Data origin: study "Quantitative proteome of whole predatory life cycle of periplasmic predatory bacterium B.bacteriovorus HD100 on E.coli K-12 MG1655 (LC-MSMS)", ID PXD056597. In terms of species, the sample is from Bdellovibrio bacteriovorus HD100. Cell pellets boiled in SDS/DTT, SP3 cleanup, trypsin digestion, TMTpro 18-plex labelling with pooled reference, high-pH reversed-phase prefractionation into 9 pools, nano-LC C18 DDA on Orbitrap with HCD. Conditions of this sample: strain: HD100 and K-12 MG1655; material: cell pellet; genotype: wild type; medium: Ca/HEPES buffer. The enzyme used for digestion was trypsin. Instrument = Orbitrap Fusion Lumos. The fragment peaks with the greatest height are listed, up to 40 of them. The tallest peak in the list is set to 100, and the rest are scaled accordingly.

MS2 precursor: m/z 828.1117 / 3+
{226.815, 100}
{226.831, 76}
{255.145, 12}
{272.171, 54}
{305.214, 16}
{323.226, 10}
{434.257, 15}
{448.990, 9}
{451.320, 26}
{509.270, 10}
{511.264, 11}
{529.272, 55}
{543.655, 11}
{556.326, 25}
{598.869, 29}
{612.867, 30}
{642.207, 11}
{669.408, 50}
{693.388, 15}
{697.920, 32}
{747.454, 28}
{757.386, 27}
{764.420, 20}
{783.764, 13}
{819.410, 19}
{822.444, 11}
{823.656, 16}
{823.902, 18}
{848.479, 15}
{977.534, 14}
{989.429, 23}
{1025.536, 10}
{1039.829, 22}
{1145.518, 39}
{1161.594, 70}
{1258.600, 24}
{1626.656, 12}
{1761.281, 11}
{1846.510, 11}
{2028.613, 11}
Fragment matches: y2 +PR 272.17, y4 +QE 529.27, y9 989.43, y11 +GV 1145.52, y12 +L 1258.60, b1 +(tmtpro)-E 434.26, b5^2 556.33, b6^2 +L 612.87, b7^2 +L 669.41, b8^2 +G 697.92, b9^2 +V 747.45, b14^2 977.53, y2-NH3 255.15, y4-H2O 511.26, precursor-NH3^3 822.44, intact tag 305.21
Possible sequences: {"(tmtpro)-EK(tmtpro)MGGLLGVSNGSDQEPR": "90%"}
Modified residues: a TMTpro tag on the N-terminus and a TMTpro tag on K2 | Formula: C92[13C]14H178N26[15N]4O35S | Calculated monoisotopic mass: 2481.3143 Da | Precursor mass error: -0.4 ppm | Matched intensity: 44% | From protein: Probable cytosol aminopeptidase (pepA, Q6MH10) | Location: 227-244 | Observed mass: 2481.313 Da | Stretches of unproven order: K2-G5, S10-D14, Q15-E16, P17-R18